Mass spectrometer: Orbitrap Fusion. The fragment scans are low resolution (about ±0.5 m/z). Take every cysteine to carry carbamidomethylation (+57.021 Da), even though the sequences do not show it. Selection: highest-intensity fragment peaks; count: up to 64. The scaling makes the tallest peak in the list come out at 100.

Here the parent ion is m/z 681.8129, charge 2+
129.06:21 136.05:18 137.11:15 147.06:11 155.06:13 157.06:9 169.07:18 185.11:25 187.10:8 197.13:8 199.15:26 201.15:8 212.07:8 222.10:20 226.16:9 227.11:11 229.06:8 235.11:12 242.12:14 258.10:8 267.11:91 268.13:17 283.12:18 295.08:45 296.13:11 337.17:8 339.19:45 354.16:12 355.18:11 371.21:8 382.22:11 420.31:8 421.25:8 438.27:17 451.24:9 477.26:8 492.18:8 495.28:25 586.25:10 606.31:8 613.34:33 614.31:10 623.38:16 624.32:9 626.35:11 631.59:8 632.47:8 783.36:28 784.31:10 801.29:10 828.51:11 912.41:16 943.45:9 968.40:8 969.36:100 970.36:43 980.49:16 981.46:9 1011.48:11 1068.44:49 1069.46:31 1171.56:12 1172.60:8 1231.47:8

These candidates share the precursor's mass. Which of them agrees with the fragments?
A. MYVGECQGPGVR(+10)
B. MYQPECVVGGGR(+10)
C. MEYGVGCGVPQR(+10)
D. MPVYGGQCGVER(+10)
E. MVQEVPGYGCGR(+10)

Choice A, MYVGECQGPGVR(+10).

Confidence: almost certain
Annotation:
969.36 → y(9)
267.11 → a(2)
1068.44 → y(10)
295.08 → b(2)
970.36 → y(9) M+1
1069.46 → y(10) M+1
783.36 → y(7)
495.28 → y(5)
185.11 → y(1)
136.05 → imm(Y)
438.27 → y(4)
623.38 → y(6)
912.41 → y(8)
784.31 → y(7) M+1
451.24 → b(4)
1231.47 → y(11)
606.31 → y(6)-NH3
421.25 → y(4)-NH3
477.26 → y(5)-H2O
420.31 → y(4)-H2O